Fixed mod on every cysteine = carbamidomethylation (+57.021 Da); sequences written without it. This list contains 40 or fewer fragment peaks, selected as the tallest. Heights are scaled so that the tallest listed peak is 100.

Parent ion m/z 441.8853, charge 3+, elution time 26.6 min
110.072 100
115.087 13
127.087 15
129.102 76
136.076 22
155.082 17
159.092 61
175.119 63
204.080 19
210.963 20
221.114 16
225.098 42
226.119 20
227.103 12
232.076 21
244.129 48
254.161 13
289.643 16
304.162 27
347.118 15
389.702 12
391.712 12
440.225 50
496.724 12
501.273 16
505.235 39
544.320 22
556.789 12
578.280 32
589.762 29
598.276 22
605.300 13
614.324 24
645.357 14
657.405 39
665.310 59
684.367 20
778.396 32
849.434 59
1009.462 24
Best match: KWCALSHHER
Est. probability: 0.99
Modifications: only the fixed ones; Molecular formula: C57H86N20O15S; Error: +2.9 ppm; Cleavages seen: 9 of 9; From protein: Serotransferrin (TF, P02787); Location: 362-371
Ions assigned: 110.07 is imm. H, 159.09 is imm. W, 175.12 is y1, 204.08 is internal-CA-CO, 221.11 is y3++, 225.10 is internal-SH, 232.08 is internal-CA, 289.64 is y4++, 304.16 is y2, 347.12 is internal-WC, 389.70 is y6++, 496.72 is y8-NH3++, 505.24 is y8++, 578.28 is y4, 589.76 is y9-NH3++, 598.28 is y9++, 665.31 is y5, 778.40 is y6, 849.43 is y7, 1009.46 is y8

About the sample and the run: The sample originates from Homo sapiens. Sample conditions: material: stimulated saliva; extract: LysC and trypsin digest; method: nano-LC C18 reversed phase, Q Exactive HF, top12 DDA HCD. Fragmentation: HCD.